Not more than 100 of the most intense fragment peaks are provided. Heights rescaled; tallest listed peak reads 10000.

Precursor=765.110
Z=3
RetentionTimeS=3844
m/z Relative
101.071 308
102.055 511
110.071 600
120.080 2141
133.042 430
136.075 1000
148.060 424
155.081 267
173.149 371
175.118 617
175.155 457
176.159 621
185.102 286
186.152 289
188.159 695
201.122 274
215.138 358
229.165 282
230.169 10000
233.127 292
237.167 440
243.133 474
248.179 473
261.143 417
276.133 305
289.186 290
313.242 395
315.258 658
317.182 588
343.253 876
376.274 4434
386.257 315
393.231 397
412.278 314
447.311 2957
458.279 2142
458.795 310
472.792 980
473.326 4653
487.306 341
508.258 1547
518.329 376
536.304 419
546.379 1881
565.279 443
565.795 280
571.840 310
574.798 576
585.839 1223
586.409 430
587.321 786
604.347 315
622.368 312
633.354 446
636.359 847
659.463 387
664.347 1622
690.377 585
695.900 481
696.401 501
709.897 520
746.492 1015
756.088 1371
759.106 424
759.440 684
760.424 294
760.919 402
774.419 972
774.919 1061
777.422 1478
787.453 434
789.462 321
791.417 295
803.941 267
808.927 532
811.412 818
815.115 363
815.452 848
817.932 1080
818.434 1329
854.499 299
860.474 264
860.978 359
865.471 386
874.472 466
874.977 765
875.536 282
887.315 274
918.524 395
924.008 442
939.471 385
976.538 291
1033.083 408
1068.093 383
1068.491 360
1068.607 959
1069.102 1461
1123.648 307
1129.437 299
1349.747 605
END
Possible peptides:
1. [TMT6plex]-LDEK[TMT6plex]PETFESLVAK[TMT6plex] 99%
Modified residues: a TMT 6/10/11-plex tag on the N-terminus, a TMT 6/10/11-plex tag on K4 and a TMT 6/10/11-plex tag on K14
Chemical formula: C96[13C]12H176N19[15N]3O31
Theoretical neutral mass: 2292.3185 Da
Explained intensity: 52%
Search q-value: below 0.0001
Protein: Solute carrier family 4 (anion exchanger), member 1, adaptor protein (Slc4a1ap, E9PX68)
Measured neutral mass: 2292.308 Da
Stretches of unproven order: P5-E6
Fragment annotation: 230.169 = cleaved tag; 376.274 = y1; 447.311 = y2; 458.279 = b2; 120.080 = immonium F; 546.379 = y3; 818.434 = b10^2 isotope; 585.839 = b6^2; 817.932 = b10^2; 774.919 = b9^2 isotope; 746.492 = y5; 472.792 = b4^2; 774.419 = b9^2; 343.253 = b1; 636.359 = b7^2; 587.321 = b3; 874.977 = b11^2 isotope; 759.440 = prec-NH3^3; 315.258 = a1; 1349.747 = y10; 808.927 = b10-H2O^2; 709.897 = b8^2; 102.055 = immonium E; 874.472 = b11^2; 924.008 = b12^2; 759.106 = prec-H2O^3; 918.524 = y12^2; 659.463 = y4; 865.471 = b11-H2O^2; 1123.648 = y8; 875.536 = y6

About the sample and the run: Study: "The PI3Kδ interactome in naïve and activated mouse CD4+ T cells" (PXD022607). The sample is from Mus musculus. Conditions of this sample: material: CD4+ T cell blasts; extract: streptavidin affinity purification; mixed: p110δ-AviTag vs control pull-down, unstimulated vs TCR-stimulated. The digesting enzyme was trypsin. How were the spectra acquired? On Q Exactive Plus, using HCD.